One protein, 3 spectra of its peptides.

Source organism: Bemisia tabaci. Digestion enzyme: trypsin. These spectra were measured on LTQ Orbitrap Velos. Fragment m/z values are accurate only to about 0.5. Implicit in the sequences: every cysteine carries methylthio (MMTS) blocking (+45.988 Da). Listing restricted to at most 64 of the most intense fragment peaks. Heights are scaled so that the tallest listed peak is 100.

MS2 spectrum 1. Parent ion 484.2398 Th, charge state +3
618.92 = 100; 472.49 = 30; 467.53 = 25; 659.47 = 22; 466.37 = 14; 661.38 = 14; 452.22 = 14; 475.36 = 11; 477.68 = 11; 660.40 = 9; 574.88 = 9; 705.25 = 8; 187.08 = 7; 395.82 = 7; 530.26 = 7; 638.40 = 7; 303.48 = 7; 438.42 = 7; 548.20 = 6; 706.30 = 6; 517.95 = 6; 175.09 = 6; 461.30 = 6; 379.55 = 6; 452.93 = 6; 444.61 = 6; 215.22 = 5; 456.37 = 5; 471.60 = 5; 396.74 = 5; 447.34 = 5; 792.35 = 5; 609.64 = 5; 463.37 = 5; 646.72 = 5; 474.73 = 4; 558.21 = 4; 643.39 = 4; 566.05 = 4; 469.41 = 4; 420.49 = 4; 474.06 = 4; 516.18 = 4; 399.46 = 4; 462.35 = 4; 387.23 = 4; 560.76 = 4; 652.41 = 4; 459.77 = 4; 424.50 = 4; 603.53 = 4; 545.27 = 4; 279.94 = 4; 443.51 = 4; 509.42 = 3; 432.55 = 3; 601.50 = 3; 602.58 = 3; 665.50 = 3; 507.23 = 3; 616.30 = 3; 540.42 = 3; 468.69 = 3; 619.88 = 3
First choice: GTNFQLMENIQR
ID confidence: 99%
Annotated peaks: y1 (175.09) | y7^2 or b8-H2O^2 (452.22) | b5 (548.20) | b10^2 (574.88) | y5 (659.47) | y5 M+1 (660.40) | b6 (661.38) | b7 (792.35)

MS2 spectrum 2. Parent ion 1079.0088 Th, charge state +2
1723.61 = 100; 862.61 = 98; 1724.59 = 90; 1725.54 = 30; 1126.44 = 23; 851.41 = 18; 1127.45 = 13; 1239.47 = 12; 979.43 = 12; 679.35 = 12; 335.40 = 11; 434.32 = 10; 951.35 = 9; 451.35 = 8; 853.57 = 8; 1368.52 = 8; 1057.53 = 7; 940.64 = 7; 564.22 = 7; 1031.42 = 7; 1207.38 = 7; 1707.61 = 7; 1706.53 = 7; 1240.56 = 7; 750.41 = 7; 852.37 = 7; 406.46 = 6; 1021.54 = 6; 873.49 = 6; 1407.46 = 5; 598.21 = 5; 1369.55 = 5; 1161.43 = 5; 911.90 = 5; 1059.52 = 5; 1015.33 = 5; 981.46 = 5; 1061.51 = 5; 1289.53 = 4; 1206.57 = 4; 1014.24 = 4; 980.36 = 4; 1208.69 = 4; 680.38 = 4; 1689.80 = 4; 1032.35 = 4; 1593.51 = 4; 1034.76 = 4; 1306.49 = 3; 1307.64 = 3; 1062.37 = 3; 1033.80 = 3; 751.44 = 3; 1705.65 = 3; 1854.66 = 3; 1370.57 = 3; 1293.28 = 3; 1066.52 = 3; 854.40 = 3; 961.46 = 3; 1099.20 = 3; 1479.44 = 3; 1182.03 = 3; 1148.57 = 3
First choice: NYGVPEEEIFQTADLFER
ID confidence: 99%
Annotated peaks: b3 (335.40) | b4 (434.32) | y3 (451.35) | y4 (564.22) | y5 (679.35) | y5 M+1 (680.38) | y6 (750.41) | y6 M+1 (751.44) | y7 (851.41) | y7 M+1 (852.37) | y14^2 (862.61) | y15^2 (911.90) | y16^2 (940.64) | y8-H2O (961.46) | y8 (979.43) | y8 M+1 (980.36) | b9 (1031.42) | b9 M+1 (1032.35) | y9 (1126.44) | y9 M+1 (1127.45) | b10-NH3 (1161.43) | y10 (1239.47) | y10 M+1 (1240.56) | b11-NH3 (1289.53) | b11 (1306.49) | b11 M+1 (1307.64) | y11 (1368.52) | y11 M+1 (1369.55) | b12 (1407.46) | b14 (1593.51) | b15-NH3 (1689.80) | y14-H2O (1705.65) | y14 (1723.61) | y14 M+1 (1724.59)

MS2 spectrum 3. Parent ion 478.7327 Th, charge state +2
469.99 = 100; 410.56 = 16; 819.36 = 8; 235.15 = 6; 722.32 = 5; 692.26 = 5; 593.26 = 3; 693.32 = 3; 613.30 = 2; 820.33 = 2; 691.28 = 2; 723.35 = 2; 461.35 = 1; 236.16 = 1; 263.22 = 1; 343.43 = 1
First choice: HPEYTGPR
ID confidence: 99%
Annotated peaks: b2 (235.15) | y7^2 (410.56) | prec-H2O^2 (469.99) | y5 (593.26) | y6 (722.32) | y6 M+1 (723.35) | y7 (819.36) | y7 M+1 (820.33)

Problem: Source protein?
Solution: Calponin-homology (CH) domain-containing protein (BEMITA_LOCUS2284, A0A9P0A3S2).

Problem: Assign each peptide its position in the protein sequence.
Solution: GTNFQLMENIQR (56-67), NYGVPEEEIFQTADLFER (74-91), HPEYTGPR (111-118).

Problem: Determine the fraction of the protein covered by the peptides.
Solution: 38 out of 167 residues (23%).